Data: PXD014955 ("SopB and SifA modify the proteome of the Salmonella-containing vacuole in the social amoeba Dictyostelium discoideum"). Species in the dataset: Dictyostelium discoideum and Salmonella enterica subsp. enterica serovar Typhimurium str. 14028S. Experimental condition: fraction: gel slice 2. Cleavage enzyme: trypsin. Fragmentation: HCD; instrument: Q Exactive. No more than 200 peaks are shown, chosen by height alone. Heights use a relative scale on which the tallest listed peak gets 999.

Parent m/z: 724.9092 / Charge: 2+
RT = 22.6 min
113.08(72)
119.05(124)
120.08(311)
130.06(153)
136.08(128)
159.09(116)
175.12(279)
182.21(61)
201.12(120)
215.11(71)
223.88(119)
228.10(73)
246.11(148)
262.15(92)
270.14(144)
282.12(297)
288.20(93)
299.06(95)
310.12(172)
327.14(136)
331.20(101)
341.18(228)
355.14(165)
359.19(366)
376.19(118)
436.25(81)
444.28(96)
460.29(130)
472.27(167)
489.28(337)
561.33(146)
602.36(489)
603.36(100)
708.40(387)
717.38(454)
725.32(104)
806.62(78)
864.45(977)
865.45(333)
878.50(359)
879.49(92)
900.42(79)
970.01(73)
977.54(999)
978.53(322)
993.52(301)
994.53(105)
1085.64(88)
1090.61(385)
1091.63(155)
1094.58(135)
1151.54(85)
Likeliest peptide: LSSALLFDLLNSR
Posterior probability: 99%
Mods: none | Monoisotopic mass: 1447.8035 Da | Mass error: +0.3 ppm | Explained intensity: 58% | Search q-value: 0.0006 | From protein: Arf guanyl-nucleotide exchange factor (DDB_G0290369, Q54G75) | Position in protein: 1243-1255 | Taxon: Dictyostelium discoideum
Ion assignments: y1 (175.12), y2 (262.15), y3 (376.19), y4 (489.28), y5 (602.36), y6 (717.38), y7 (864.45), y8 (977.54), y9 (1090.61), b2 (201.12), b4 (359.19), b5 (472.27), b3-H2O (270.14), b4-H2O (341.18), a4 (331.20), a5 (444.28), SSA-H2O internal (228.10), SSA internal (246.11), immonium F (120.08), y5 13C (603.36), y7 13C (865.45)